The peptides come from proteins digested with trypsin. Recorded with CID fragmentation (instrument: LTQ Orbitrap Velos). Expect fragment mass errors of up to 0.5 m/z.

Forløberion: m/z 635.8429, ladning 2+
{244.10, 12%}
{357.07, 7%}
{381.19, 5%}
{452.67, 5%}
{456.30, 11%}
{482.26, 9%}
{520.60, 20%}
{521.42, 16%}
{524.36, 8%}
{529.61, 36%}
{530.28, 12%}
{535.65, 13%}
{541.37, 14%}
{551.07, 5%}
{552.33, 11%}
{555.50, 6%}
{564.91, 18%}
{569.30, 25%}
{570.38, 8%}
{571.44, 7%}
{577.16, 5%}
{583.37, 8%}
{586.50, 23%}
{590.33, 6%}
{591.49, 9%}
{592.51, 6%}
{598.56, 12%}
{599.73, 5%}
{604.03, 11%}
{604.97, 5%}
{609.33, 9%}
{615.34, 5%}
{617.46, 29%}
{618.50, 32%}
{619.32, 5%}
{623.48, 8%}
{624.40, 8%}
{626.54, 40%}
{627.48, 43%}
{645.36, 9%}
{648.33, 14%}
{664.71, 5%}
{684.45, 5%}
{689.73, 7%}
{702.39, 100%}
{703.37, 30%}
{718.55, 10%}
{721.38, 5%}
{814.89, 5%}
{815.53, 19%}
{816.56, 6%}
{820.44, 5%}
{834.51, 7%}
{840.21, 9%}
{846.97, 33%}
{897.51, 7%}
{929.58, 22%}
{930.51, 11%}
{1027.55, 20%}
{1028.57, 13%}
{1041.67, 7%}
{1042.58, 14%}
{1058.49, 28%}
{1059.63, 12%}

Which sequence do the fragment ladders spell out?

A neutral mass of 1269.671 Da follows from the precursor at m/z 635.8429 with charge 2+.

y series, reading in from the C-terminus, initial value water plus a proton (19.018):
y2 244.10: +225.08 = a gap consistent with K/Q + P
y3 381.19: +137.09 = H
y4 482.26: +101.07 = T
y5 645.36: +163.10 = Y
y6 702.39: +57.03 = G
y7 815.53: +113.14 = L/I
y8 929.58: +114.05 = N
y9 1058.49: +128.91 = E
End of the y ladder to MH+: 212.19 = a gap consistent with D + P, or L/I + V

Reading the b ions from the N-terminus, with a proton (1.007) as the start:
b ion 456.30: +455.29 = a gap (residues unknown)
b ion 569.30: +113.00 = L/I
b ion 1027.55: +458.25 = a gap (residues unknown)
From the last b ion up to MH+ less water: 225.12 = a gap consistent with K/Q + P

Result: <gap 212.19>ENLGYTH<gap 225.08>, incomplete where a mass is shown. Leu and Ile weigh the same, so both are written L.

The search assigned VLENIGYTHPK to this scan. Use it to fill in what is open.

- VL: calculated 212.152, observed 212.19
- PK: calculated 225.148, observed 225.08
Peptide mass: 1269.672 Da (calculated).

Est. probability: 99%
Annotation: 244.10 y2; 381.19 y3; 456.30 b4; 482.26 y4; 529.61 y9 2+; 552.33 b5-NH3; 569.30 b5; 570.38 b5 isotope; 586.50 y10 2+; 609.33 b6-NH3; 645.36 y5; 684.45 y6-H2O; 702.39 y6; 703.37 y6 isotope; 815.53 y7; 816.56 y7 isotope; 929.58 y8; 930.51 y8 isotope; 1027.55 b9; 1028.57 b9 isotope; 1041.67 y9-NH3; 1058.49 y9; 1059.63 y9 isotope